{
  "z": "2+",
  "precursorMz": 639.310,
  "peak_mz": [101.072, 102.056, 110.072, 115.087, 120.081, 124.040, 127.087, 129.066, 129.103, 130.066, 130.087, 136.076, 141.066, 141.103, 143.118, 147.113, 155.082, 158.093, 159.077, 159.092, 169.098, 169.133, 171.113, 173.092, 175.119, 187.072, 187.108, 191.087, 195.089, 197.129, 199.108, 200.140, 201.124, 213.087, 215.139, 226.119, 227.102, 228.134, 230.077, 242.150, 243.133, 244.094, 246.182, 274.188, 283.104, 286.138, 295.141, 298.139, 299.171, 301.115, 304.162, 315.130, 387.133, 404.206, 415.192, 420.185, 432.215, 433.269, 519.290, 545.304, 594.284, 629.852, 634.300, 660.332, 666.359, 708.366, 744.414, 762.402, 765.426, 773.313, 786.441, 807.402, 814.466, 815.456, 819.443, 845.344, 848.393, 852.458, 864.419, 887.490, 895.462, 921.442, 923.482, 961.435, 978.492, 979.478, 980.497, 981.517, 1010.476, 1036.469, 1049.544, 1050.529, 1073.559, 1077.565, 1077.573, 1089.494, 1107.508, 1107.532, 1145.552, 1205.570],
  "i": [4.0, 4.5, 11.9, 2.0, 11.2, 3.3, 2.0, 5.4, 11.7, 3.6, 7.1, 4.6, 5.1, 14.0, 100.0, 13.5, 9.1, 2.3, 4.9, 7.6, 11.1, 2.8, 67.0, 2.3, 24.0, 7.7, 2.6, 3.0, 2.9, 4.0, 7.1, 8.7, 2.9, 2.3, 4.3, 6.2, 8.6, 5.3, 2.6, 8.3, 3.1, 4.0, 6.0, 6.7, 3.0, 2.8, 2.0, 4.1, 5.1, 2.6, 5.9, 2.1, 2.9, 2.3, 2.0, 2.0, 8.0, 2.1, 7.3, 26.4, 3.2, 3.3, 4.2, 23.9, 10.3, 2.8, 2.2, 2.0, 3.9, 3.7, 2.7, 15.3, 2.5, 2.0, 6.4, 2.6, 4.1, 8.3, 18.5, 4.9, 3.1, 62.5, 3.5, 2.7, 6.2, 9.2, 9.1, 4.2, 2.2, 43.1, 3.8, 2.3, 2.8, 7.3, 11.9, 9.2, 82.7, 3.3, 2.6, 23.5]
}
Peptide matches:
- AVADGGFDLQER - confident
Molecular formula: C54H84N16O20
Matched intensity: 58%
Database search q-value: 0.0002
Taxon: Streptomyces rimosus
Observed mass: 1276.605 Da
Residues the ladder does not order: A1-V2, L9-Q10
Peak annotations: {"y1": 175.119, "y2": 304.162, "y4": 545.304, "y5": 660.332, "y6": 807.402, "y6++": 404.206, "y7": 864.419, "y8": 921.442, "y9": 1036.469, "y10": 1107.508, "b2": 171.113, "b3": 242.150, "y1-NH3": 158.093, "y3-NH3": 415.192, "y10-H2O": 1089.494, "a2": 143.118, "internal-AD-CO": 159.077, "internal-AD": 187.072, "internal-DGG": 230.077, "internal-ADG": 244.094, "internal-VAD": 286.138, "internal-ADGG": 301.115, "imm. Q": 101.072, "imm. E": 102.056, "imm. F": 120.081}

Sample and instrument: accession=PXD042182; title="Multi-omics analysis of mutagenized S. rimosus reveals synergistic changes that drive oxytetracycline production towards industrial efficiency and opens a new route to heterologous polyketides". The sample is from Streptomyces rimosus subsp. rimosus. Experimental condition: material: cells. Proteins were digested with trypsin. Data acquired on Q Exactive HF. These are deconvoluted peaks, so an ion of higher charge, the precursor included, can appear at its 1+ m/z.